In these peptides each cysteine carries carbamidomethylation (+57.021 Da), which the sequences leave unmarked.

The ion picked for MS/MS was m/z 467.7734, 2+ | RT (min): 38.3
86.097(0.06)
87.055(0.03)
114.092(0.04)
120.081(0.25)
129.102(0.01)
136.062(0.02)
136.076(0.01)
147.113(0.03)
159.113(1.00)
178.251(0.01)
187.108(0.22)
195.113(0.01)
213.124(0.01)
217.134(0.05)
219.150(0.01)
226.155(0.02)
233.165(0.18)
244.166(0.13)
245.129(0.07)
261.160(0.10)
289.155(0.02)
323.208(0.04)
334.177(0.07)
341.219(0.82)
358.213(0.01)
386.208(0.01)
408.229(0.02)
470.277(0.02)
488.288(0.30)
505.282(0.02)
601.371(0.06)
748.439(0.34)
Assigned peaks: imm L/I at 86.097; imm F at 120.081; y1-H2O+ at 129.102; y1+ at 147.113; a2+ at 159.113; b2+ at 187.108; internal PP at 195.113; internal FP-CO at 217.134; y2-H2O+ at 226.155; internal FI-CO at 233.165; y2+ at 244.166; internal FP at 245.129; internal FI at 261.160; y3-H2O+ at 323.208; b3+ at 334.177; y3+ at 341.219; internal IFP at 358.213; internal FIF at 408.229; y4-H2O+ at 470.277; y4+ at 488.288; internal FIFP at 505.282; y5+ at 601.371; y6+ at 748.439
Match: SVFIFPPK
Match confidence: 65%
Also possible: SVFLFPPK [30%]
Leucine and isoleucine cannot be told apart here.
Neutral mass: 933.532 Da

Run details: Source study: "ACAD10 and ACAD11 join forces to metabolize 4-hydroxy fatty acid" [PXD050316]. The sample was sourced from Homo sapiens. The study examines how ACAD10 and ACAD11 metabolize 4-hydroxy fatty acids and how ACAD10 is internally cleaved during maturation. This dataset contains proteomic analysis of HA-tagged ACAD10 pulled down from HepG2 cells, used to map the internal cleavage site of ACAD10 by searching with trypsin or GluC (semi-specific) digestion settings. Conditions of this sample: material: cell lysate affinity pull-down; extract: anti-HA pull-down. The digestion used trypsin. Mass spectrometer Orbitrap Fusion Lumos, fragmentation HCD.